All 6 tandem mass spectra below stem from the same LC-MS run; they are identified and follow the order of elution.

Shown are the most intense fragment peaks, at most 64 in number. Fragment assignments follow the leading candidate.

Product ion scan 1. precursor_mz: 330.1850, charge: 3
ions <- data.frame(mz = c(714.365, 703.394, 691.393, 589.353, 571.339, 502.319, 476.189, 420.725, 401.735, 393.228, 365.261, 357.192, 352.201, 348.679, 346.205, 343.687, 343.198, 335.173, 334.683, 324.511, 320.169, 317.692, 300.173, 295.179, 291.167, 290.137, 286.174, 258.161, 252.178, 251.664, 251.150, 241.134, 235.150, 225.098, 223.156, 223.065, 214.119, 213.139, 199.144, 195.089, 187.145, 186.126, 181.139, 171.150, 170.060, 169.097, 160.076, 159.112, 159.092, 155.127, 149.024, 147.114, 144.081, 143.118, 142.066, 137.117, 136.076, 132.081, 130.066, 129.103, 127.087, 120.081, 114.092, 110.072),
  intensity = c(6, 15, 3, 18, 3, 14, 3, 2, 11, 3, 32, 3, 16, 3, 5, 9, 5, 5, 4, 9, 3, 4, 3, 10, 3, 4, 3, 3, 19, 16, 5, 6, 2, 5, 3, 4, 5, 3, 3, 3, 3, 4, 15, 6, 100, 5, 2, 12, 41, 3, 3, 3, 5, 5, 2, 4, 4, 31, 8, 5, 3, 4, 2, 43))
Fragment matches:
110.072 immonium H
159.092 immonium W
181.139 y1
214.119 internal VN
223.156 internal HL-CO
225.098 internal SH
235.150 y2-NH3
251.150 internal HL
251.664 y4^2
252.178 y2
258.161 a2
286.174 y5-H2O^2
295.179 y5^2
324.511 precursor-NH3^3
343.198 y6-H2O^2
343.687 y6-NH3^2
352.201 y6^2
365.261 y3
401.735 y7^2
502.319 y4
571.339 y5-H2O
589.353 y5
703.394 y6
Plausible peptides:
- WVNSHLAR[Label:13C(6)] - very high
Precursor mass error: -1.4 ppm; Matched intensity: 51%; Observed mass: 987.533 Da; Stretches of unproven order: none

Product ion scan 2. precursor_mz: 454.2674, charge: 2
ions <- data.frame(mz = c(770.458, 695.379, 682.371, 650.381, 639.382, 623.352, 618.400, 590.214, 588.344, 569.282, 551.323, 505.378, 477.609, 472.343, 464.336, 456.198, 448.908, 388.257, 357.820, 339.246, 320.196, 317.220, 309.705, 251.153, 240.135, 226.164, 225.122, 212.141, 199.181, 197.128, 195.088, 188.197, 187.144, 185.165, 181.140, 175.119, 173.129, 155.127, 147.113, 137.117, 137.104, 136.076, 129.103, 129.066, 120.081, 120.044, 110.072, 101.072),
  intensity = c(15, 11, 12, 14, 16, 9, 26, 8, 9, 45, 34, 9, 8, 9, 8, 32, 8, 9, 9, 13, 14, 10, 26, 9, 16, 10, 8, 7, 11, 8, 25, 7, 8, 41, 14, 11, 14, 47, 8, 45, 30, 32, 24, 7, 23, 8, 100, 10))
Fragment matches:
110.072 immonium H
120.081 immonium F
137.117 y1-H2O
155.127 y1
195.088 b2
226.164 y2
339.246 y3
456.198 b4
569.282 b5
682.371 b6
770.458 y7
Plausible peptides:
- HGFNLLAK[Label:13C(6)15N(2)] - very high
Precursor mass error: +3.9 ppm; Matched intensity: 42%; Observed mass: 906.520 Da; Stretches of unproven order: F3-N4

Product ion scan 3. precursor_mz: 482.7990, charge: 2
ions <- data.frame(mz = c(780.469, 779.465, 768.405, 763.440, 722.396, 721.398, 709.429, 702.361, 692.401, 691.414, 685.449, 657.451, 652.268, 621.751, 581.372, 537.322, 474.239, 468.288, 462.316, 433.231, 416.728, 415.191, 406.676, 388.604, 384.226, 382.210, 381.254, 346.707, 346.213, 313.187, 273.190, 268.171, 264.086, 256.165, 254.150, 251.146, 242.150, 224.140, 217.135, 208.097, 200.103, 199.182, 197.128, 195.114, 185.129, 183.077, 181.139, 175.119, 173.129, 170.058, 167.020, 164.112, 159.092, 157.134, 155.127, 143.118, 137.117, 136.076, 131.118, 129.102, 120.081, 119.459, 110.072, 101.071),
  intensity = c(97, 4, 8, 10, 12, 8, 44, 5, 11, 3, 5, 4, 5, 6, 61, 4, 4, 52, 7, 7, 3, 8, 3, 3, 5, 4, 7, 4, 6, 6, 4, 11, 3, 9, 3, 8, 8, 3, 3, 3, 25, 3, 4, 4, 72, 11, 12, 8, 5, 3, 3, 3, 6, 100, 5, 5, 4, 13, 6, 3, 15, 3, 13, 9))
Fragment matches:
101.071 immonium Q
157.134 a2
164.112 y1-NH3
181.139 y1
185.129 b2
200.103 internal AQ
242.150 internal QL
251.146 y2-NH3
256.165 b3
268.171 y2
313.187 internal LAQ
346.213 y6-H2O^2
346.707 y6-NH3^2
381.254 y3
384.226 b4
468.288 y4
581.372 y5
691.414 y6-H2O
692.401 y6-NH3
709.429 y6
763.440 y7-NH3
780.469 y7
Plausible peptides:
- ALAQLSLSR[Label:13C(6)] - very high
Precursor mass error: +2.7 ppm; Matched intensity: 71%; Observed mass: 963.583 Da; Stretches of unproven order: A1-L2

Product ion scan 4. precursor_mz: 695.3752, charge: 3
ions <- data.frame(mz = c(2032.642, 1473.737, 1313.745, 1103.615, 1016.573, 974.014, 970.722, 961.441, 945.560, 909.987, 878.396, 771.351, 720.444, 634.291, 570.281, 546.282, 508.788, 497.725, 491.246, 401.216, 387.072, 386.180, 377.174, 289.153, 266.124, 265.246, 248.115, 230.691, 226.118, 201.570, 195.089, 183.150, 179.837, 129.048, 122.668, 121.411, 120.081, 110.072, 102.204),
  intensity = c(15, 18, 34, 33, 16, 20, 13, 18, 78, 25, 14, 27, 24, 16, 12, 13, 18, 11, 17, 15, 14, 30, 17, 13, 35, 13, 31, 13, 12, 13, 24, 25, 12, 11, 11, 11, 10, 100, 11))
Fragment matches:
110.072 immonium H
195.089 b2
226.118 internal PQ
248.115 b3-H2O
266.124 b3
377.174 b8-H2O^2
386.180 b8^2
491.246 b10^2
570.281 b12^2
634.291 b7
720.444 y8
771.351 b8
909.987 y19^2
945.560 y10
974.014 y21^2
1103.615 y12
1313.745 y14
Plausible peptides:
- HGAPSPSHPISAPQAAAAAALR[Label:13C(6)] - high
Precursor mass error: +0.9 ppm; Matched intensity: 63%; Observed mass: 2083.104 Da; Stretches of unproven order: P4-S7, P9-I10, S11-A12, P13-Q14, A15-R22

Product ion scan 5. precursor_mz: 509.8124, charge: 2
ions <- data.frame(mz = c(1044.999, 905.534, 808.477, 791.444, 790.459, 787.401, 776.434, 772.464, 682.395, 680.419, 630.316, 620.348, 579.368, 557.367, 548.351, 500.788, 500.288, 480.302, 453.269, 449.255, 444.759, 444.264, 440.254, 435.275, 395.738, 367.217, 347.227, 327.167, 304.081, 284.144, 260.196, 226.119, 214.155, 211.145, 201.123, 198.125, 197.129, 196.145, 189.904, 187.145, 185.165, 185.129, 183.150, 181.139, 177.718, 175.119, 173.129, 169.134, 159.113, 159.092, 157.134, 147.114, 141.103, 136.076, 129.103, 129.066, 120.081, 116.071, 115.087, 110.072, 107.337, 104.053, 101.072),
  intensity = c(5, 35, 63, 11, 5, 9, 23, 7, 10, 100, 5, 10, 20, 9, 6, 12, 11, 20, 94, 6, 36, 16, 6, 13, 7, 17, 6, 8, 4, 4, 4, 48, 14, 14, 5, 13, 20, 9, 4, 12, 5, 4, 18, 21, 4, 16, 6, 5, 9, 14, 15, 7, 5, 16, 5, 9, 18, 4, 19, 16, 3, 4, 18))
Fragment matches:
101.072 immonium Q
159.092 immonium W
173.129 internal TV-CO
181.139 y1
183.150 a2
198.125 internal PQ-CO
201.123 internal TV
211.145 b2
226.119 internal PQ
327.167 internal PQT
367.217 y2
395.738 y6-H2O^2
440.254 b4
444.264 y7-H2O^2
444.759 y7-NH3^2
453.269 y7^2
480.302 y3
500.288 internal TVLW
579.368 y4
680.419 y5
790.459 y6-H2O
791.444 y6-NH3
808.477 y6
905.534 y7
Plausible peptides:
- IPQTVLWR[Label:13C(6)] - very high
Precursor mass error: +3.5 ppm; Matched intensity: 63%; Observed mass: 1017.610 Da; Stretches of unproven order: none

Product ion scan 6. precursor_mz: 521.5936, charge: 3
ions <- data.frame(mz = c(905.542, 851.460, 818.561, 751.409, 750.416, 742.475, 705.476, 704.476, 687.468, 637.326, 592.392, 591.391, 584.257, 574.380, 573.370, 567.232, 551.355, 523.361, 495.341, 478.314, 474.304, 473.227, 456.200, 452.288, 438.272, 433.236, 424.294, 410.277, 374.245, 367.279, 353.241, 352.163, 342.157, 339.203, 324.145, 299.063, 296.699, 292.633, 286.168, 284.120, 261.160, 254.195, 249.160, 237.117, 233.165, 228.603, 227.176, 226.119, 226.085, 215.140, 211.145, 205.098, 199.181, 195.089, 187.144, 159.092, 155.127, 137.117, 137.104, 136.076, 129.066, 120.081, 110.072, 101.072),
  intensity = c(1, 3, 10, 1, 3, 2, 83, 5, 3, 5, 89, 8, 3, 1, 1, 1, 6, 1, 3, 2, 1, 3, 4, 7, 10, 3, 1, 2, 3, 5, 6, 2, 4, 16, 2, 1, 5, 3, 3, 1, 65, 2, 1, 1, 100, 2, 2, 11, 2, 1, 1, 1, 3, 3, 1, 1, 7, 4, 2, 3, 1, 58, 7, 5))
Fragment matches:
101.072 immonium Q
110.072 immonium H
120.081 immonium F
137.117 y1-H2O
155.127 y1
195.089 b2
228.603 b4^2
284.120 b5-NH3^2
286.168 y2
292.633 b5^2
324.145 b3-H2O
342.157 b3
433.236 y3
456.200 b4
567.232 b5-NH3
584.257 b5
637.326 y5
750.416 y6
851.460 y7
Plausible peptides:
- HGFNQQTLGFFMK[Label:13C(6)15N(2)] - very high
Precursor mass error: -0.1 ppm; Matched intensity: 20%; Observed mass: 1561.759 Da; Stretches of unproven order: H1-G2, G9-F10

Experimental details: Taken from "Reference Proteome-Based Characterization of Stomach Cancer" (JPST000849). The sample material stems from Homo sapiens. Sample conditions: strain: SNU-1; material: cells; health: stomach cancer; fraction: fraction 7. The proteins underwent trypsin digestion. Instrument and fragmentation method: Q Exactive, HCD.